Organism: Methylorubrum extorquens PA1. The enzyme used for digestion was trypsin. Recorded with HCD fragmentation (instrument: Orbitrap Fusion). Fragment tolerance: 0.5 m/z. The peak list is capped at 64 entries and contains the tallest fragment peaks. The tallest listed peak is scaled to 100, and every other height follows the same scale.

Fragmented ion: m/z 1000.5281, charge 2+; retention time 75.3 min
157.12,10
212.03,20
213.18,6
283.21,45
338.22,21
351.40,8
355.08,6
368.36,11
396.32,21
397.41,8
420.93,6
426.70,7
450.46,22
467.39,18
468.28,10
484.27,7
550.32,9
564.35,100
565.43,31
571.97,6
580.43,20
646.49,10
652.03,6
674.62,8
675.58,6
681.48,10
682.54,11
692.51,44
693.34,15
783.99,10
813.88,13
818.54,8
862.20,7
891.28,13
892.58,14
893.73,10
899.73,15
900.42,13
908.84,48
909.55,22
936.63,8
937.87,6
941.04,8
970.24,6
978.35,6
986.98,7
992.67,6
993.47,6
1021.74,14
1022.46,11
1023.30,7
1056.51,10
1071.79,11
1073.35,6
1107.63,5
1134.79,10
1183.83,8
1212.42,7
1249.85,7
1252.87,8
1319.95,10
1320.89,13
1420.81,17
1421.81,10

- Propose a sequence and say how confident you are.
  ALPNALTANLETVQPEYR
Estimated confidence: very strong

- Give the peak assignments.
  y1-H2O or a2 = 157.12; y2 = 338.22; a4 = 368.36; b4 = 396.32; b4 isotope = 397.41; b5-NH3 = 450.46; b5 or y3 = 467.39; y4 = 564.35; y4 isotope = 565.43; b6 = 580.43; b7 = 681.48; y5 = 692.51; y5 isotope = 693.34; y7 = 892.58; y16-H2O(2+) = 899.73; y16(2+) = 908.84; y8 = 1021.74; y9 = 1134.79; y11 = 1319.95; y12 = 1420.81; y12 isotope = 1421.81

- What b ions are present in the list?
  b4, b6 and b7.